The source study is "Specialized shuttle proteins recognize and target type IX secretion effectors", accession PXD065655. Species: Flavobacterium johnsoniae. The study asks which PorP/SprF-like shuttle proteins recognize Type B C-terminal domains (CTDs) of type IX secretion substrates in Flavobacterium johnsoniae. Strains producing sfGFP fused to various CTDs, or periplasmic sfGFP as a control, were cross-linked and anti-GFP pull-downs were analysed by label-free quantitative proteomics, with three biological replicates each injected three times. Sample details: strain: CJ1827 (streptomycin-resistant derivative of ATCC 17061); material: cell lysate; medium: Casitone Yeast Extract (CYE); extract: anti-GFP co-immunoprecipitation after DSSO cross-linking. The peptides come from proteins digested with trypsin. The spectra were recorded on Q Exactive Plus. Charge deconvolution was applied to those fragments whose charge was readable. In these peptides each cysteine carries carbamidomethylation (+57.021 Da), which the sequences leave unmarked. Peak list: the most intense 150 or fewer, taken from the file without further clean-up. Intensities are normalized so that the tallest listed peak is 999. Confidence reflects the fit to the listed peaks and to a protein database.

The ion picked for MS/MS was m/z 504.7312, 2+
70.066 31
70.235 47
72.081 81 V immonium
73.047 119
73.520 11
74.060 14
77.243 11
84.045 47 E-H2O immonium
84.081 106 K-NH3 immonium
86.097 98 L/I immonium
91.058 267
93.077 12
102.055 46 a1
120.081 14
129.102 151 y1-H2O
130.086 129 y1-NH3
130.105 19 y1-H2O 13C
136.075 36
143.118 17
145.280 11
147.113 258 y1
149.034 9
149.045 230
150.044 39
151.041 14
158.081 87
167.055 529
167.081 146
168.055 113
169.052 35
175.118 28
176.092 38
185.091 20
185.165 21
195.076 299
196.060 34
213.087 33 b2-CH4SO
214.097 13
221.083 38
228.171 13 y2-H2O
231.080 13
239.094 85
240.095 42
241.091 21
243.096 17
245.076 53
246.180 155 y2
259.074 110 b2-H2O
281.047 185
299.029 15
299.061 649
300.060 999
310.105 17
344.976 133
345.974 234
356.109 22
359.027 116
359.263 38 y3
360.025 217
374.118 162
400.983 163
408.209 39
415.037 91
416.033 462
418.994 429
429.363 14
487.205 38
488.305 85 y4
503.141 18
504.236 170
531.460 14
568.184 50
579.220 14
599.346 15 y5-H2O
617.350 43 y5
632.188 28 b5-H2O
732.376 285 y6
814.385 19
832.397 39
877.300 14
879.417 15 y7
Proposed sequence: EM(+15.99)DEEIVK (confident, 99%)
Modifications: oxidation on M2
Molecular formula: C41H69N9O18S
Theoretical neutral mass: 1007.4481 Da
Intensity explained: 20%
Cleavages seen: 7 of 7
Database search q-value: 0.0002
Protein match: Predicted Zn-dependent peptidase (SAMN05444388_101390, A0A1M6R2U3)
Position in protein: 338-345
Taxon: Flavobacterium johnsoniae
Neutral mass: 1007.448 Da
Stretches of unproven order: none